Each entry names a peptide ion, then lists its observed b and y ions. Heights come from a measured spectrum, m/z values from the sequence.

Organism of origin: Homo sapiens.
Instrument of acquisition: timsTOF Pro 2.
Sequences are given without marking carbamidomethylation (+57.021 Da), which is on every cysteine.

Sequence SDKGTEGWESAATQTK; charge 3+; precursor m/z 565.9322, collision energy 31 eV
- 376.2191 ... 68 (y3)
- 477.2668 ... 57 (y4)
- 489.2303 ... 57 (b5)
- 495.7118 ... 68 (b9++)
- 548.3038 ... 59 (y5)
- 618.2729 ... 46 (b6)
- 619.3409 ... 100 (y6)
- 675.2944 ... 49 (b7)
- 706.3730 ... 72 (y7)
- 747.3652 ... 65 (y14++)
- 835.4156 ... 61 (y8)
- 861.3737 ... 29 (b8)
- 990.4163 ... 26 (b9)

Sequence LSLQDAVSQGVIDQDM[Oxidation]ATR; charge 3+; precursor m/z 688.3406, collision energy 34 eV
- 305.1367 ... 88 (y5++)
- 314.2074 ... 48 (b3)
- 483.2215 ... 100 (y8++)
- 609.2661 ... 75 (y5)
- 628.3301 ... 99 (b6)
- 668.8117 ... 90 (y12++)
- 727.3985 ... 43 (b7)
- 737.3246 ... 95 (y6)
- 814.4305 ... 79 (b8)
- 852.3516 ... 53 (y7)
- 931.9493 ... 95 (y17++)
- 942.4891 ... 51 (b9)
- 965.4357 ... 61 (y8)
- 999.5106 ... 65 (b10)
- 1064.5040 ... 76 (y9)
- 1098.5790 ... 73 (b11)
- 1121.5255 ... 63 (y10)

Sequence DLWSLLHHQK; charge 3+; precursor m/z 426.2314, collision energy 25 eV
- 275.1714 ... 97 (y2)
- 388.2323 ... 87 (y6++)
- 412.2303 ... 57 (y3)
- 431.7483 ... 100 (y7++)
- 433.2320 ... 33 (b7++)
- 524.7880 ... 60 (y8++)
- 549.2892 ... 7 (y4)
- 662.3733 ... 43 (y5)
- 775.4573 ... 41 (y6)
- 862.4894 ... 33 (y7)